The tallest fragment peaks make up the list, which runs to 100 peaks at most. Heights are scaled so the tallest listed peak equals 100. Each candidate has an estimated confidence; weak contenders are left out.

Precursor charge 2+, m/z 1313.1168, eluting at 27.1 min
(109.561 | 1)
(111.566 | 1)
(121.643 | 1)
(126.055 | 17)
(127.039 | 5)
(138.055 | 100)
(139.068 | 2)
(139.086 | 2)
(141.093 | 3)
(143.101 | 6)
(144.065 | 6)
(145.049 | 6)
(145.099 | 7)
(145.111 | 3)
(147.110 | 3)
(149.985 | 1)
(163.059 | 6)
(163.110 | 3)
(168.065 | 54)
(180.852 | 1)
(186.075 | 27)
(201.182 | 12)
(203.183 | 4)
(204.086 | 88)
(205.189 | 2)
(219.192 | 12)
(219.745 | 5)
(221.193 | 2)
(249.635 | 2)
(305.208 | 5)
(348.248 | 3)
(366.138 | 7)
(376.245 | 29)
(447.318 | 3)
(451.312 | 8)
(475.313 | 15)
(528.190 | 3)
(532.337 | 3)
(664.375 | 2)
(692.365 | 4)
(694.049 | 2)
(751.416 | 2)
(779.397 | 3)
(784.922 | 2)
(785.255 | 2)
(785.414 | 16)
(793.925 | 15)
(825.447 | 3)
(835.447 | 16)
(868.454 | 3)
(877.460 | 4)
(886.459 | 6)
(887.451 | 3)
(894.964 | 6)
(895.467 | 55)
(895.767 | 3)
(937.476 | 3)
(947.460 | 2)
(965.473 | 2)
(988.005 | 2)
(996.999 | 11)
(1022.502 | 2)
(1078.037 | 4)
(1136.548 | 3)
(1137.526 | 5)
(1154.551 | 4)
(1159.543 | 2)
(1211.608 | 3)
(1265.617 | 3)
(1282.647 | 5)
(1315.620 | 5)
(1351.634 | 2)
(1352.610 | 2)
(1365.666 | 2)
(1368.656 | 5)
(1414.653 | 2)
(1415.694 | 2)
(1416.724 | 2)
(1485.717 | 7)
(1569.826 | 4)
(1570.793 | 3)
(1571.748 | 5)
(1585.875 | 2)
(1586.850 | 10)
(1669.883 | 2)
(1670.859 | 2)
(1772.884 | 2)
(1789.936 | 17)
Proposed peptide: [iTRAQ8plex]-AVGC[Carbamidomethyl]SWGNK[iTRAQ8plex] carrying about 1038 Da of N-glycan of unsettled composition (confidence 0.90)
Peak annotations:
ox HexNAc fragment	138.055
ox HexNAc	204.086
Y1²⁺	895.467
ox HexNAc-2H2O	168.065
b1	376.245
ox HexNAc-H2O	186.075
Y1	1789.936
Y0²⁺	793.925
b2	475.313
Y2²⁺	996.999
Y0	1586.850
y1	451.312
ox HexHexNAc	366.138
ox HexNAc fragment	144.065
cleaved tag	305.208
b4	692.365
Y3²⁺	1078.037
b5	779.397
a2	447.318
b3	532.337
a6	937.476
ox Hex2HexNAc	528.190
b8	1136.548
y8	1211.608
a1	348.248
b7	1022.502
b6	965.473
a4	664.375
b6-H2O	947.460

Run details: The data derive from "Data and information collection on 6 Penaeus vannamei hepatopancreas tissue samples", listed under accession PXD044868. Organism of origin: Penaeus vannamei. Sample details: material: hepatopancreas; treatment: white spot syndrome virus infection; time: 12 h post infection. Enzyme used for proteolysis: trypsin. The experiment used Q Exactive HF as its mass spectrometer.